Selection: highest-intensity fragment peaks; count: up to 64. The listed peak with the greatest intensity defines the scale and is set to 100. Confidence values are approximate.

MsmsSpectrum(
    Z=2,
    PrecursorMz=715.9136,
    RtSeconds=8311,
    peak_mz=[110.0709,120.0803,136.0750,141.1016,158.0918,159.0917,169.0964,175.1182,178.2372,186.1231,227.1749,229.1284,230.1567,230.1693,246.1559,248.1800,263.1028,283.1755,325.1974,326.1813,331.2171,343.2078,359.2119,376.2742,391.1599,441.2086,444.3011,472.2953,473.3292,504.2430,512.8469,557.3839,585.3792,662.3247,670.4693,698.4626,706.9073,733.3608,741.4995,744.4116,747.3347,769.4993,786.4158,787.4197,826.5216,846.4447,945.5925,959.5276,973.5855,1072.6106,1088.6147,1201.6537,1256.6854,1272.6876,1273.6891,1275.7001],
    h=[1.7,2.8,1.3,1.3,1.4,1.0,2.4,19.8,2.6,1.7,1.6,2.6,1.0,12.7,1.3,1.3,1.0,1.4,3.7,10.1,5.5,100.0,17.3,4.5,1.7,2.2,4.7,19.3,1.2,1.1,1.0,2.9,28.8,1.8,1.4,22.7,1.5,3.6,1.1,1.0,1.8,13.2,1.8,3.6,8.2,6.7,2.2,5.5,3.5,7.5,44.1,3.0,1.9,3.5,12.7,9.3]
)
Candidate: (+229.16)-ELLLAGFDPAR
Match probability: 99%
Explained intensity: 86%
Bond coverage: 10 of 10
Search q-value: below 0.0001
Protein: Solute carrier family 26 member 1 (SLC26A1, A0ABI7VVQ9)
Measured neutral mass: 1429.813 Da
Order not shown by the fragments: none
Fragment matches: 120.08 (F immonium); 141.10 (int PA-CO); 158.09 (y1-NH3); 169.10 (int PA); 175.12 (y1); 227.17 (int LL); 229.13 (y2-NH3); 230.17 (whole tag); 246.16 (y2); 263.10 (int FD); 325.20 (y3-H2O); 326.18 (y3-NH3); 331.22 (a1); 343.21 (y3); 359.21 (b1); 391.16 (int AGFD); 441.21 (y4-NH3); 444.30 (a2); 472.30 (b2); 557.38 (a3); 585.38 (b3); 662.32 (y6); 670.47 (a4); 698.46 (b4); 706.91 (precursor-H2O++); 733.36 (y7); 741.50 (a5); 769.50 (b5); 826.52 (b6); 846.44 (y8); 945.59 (a7); 959.53 (y9); 973.59 (b7); 1072.61 (y10); 1088.61 (b8)

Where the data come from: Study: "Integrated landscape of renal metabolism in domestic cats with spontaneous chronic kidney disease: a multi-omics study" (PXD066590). The sample was obtained from Felis catus. Digestion enzyme: trypsin. Analysis was carried out on Orbitrap Fusion Lumos.